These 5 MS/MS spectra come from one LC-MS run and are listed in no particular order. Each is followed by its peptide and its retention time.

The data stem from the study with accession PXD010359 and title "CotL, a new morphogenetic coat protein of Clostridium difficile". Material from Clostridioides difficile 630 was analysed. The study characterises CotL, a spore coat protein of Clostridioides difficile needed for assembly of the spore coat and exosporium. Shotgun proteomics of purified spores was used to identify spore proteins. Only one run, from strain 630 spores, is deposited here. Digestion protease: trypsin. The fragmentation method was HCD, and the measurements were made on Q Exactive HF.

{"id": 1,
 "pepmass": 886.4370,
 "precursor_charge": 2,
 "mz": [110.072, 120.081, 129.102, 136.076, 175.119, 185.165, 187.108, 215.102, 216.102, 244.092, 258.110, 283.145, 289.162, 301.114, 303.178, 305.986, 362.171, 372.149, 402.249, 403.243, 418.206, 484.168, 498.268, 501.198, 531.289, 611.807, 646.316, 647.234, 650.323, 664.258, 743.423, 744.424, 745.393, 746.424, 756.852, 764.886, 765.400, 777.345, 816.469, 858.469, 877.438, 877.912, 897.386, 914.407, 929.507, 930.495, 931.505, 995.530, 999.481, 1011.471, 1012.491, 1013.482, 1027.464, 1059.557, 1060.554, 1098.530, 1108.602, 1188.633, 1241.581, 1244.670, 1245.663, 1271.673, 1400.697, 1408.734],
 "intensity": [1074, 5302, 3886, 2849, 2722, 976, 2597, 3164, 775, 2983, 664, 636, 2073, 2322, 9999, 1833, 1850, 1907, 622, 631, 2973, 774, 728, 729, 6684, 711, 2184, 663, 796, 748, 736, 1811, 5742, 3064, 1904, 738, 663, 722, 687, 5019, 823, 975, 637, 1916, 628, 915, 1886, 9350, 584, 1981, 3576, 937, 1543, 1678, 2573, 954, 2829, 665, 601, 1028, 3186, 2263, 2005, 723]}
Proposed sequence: NEGAEYIHIVDLN[Deamidated]GAR (high, 99%)
Ion assignments:
y1 +R: 175.119
y3 +GA: 303.178
y4 +N[Deamidated]: 418.206
y5 +L: 531.289
y6 +D: 646.316
y7 +V: 745.393
y8 +I: 858.469
y9 +H: 995.530
y9²⁺: 498.268
y10 +I: 1108.602
y11 +Y: 1271.673
y12 +E: 1400.697
y14²⁺ +GA: 764.886
b2 +NE: 244.092
b3 +G: 301.114
b4 +A: 372.149
b5 +E: 501.198
b6 +Y: 664.258
b7 +I: 777.345
b8 +H: 914.407
b9 +I: 1027.464
b11 +VD: 1241.581
b5-NH3: 484.168
b6-NH3: 647.234
b8-NH3: 897.386
a2: 216.102
precursor-H2O²⁺: 877.438
precursor-NH3²⁺: 877.912
internal-VD-CO: 187.108
internal-VD: 215.102
internal-EGA: 258.110
imm H: 110.072
imm Y: 136.076
Retention time: 65.3 min

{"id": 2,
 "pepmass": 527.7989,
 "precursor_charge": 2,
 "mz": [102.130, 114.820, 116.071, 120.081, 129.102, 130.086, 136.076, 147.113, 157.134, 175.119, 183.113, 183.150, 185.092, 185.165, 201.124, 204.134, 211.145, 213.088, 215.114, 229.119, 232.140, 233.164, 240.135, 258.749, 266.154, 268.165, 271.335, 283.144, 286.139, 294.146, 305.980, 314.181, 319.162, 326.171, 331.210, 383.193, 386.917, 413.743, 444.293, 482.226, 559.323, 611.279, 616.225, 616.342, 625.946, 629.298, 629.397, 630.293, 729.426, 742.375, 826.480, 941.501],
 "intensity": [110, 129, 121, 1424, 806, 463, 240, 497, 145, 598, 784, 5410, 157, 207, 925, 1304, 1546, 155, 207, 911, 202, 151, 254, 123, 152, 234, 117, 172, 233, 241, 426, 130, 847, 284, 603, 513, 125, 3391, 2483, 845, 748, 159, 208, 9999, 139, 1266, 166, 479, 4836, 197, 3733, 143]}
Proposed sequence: LDPLGDIVGR (high, 99%)
Ion assignments:
y1 +R: 175.119
y2 +G: 232.140
y3 +V: 331.210
y4 +I: 444.293
y5 +D: 559.323
y6 +G: 616.342
y7 +L: 729.426
y8 +P: 826.480
y8²⁺: 413.743
y9 +D: 941.501
b2 +LD: 229.119
b3 +P: 326.171
y2-NH3: 215.114
y3-NH3: 314.181
a2: 201.124
internal-PL-CO: 183.150
internal-DP-CO: 185.092
internal-PL: 211.145
internal-DP: 213.088
internal-PLG: 268.165
internal-LGD: 286.139
internal-DPLG: 383.193
Retention time: 72.3 min

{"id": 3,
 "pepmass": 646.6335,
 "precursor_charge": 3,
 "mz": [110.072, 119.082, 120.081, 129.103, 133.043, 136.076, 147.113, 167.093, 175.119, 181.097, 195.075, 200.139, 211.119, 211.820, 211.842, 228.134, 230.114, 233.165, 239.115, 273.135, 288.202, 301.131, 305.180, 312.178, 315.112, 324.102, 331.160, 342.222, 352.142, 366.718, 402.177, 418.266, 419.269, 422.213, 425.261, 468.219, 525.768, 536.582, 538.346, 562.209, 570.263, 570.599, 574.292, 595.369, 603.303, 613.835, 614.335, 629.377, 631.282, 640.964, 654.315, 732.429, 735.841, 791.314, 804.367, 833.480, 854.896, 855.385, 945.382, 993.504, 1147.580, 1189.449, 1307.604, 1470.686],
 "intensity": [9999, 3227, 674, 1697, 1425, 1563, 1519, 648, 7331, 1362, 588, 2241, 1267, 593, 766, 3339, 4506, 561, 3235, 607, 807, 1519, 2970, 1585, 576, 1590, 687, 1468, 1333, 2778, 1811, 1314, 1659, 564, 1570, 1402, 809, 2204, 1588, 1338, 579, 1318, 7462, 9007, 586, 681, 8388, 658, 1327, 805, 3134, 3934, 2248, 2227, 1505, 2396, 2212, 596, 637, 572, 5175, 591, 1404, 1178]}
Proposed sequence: TQTHYC[Carbamidomethyl]PGC[Carbamidomethyl]THGIIHR (high, 99%)
Ion assignments:
y1 +R: 175.119
y2 +H: 312.178
y3 +I: 425.261
y4 +I: 538.346
y5 +G: 595.369
y6 +H: 732.429
y6²⁺: 366.718
y7 +T: 833.480
y8 +C[Carbamidomethyl]: 993.504
y9²⁺ +G: 525.768
y10 +P: 1147.580
y10²⁺: 574.292
y11 +C[Carbamidomethyl]: 1307.604
y11²⁺: 654.315
y12 +Y: 1470.686
y12²⁺: 735.841
y13²⁺ +H: 804.367
y13³⁺: 536.582
y14²⁺ +T: 854.896
y14³⁺: 570.263
b2 +TQ: 230.114
b3 +T: 331.160
b4 +H: 468.219
b5 +Y: 631.282
b6 +C[Carbamidomethyl]: 791.314
b8 +PG: 945.382
b10-NH3: 1189.449
precursor-NH3³⁺: 640.964
internal-TH-CO: 211.119
internal-TH: 239.115
internal-HY-CO: 273.135
internal-HY: 301.131
internal-C[Carbamidomethyl]PG: 315.112
internal-YC[Carbamidomethyl]: 324.102
internal-THY: 402.177
internal-THYC[Carbamidomethyl]: 562.209
imm H: 110.072
imm C(cam): 133.043
imm Y: 136.076
Retention time: 21.3 min

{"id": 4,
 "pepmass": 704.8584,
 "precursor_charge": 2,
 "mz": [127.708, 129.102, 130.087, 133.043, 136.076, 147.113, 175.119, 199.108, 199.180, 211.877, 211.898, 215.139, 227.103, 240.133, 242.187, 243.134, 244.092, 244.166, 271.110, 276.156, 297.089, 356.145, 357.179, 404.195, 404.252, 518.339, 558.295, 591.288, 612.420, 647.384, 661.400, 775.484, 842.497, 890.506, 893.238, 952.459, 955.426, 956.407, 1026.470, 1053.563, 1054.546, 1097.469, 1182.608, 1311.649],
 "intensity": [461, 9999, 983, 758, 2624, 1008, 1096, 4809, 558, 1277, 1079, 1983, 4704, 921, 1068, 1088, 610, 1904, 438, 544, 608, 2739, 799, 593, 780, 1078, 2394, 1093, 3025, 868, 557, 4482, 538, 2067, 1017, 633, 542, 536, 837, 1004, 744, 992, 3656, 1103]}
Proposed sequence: PEEYDYPLVRK (high, 99%)
Ion assignments:
y1 +K: 147.113
y5: 612.420
y6 +Y: 775.484
y7 +D: 890.506
y8 +Y: 1053.563
y9 +E: 1182.608
y10 +E: 1311.649
b2 +PE: 227.103
b3 +E: 356.145
y1-H2O: 129.102
y1-NH3: 130.087
a2: 199.108
imm Y: 136.076
Retention time: 41.1 min

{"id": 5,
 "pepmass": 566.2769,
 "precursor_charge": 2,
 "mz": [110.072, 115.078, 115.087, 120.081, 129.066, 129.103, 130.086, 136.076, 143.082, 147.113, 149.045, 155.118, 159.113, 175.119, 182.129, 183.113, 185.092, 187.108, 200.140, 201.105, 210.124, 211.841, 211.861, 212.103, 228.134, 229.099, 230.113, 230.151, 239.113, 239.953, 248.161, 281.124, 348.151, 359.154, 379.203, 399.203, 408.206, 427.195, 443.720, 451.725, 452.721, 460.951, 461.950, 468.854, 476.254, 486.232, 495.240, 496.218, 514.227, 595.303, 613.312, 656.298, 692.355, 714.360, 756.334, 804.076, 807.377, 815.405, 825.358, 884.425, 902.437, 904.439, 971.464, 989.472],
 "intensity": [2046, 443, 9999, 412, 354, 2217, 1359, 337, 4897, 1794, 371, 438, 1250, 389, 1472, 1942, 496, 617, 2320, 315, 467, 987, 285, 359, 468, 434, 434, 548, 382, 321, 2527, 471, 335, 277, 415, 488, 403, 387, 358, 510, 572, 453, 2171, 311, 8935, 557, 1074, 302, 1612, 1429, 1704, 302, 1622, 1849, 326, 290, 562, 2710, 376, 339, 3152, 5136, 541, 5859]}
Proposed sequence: [Carbamyl]-VSSTTHPMTK (fairly high, 85%)
Ion assignments:
y1 +K: 147.113
y2 +T: 248.161
y3 +M: 379.203
y4 +P: 476.254
y5 +H: 613.312
y6 +T: 714.360
y7 +T: 815.405
y7²⁺: 408.206
y8 +S: 902.437
y8²⁺: 451.725
y9 +S: 989.472
y9²⁺: 495.240
b1 +[Carbamyl]-V: 143.082
b2 +S: 230.113
b6: 656.298
y1-H2O: 129.103
y1-NH3: 130.086
y2-H2O: 230.151
y5-H2O: 595.303
y7-H2O²⁺: 399.203
y8-H2O: 884.425
y9-H2O: 971.464
y9-H2O²⁺: 486.232
b2-H2O: 212.103
a1: 115.087
internal-PM-CO: 201.105
internal-PM: 229.099
internal-TH: 239.113
internal-STTH: 427.195
imm H: 110.072
Retention time: 23.2 min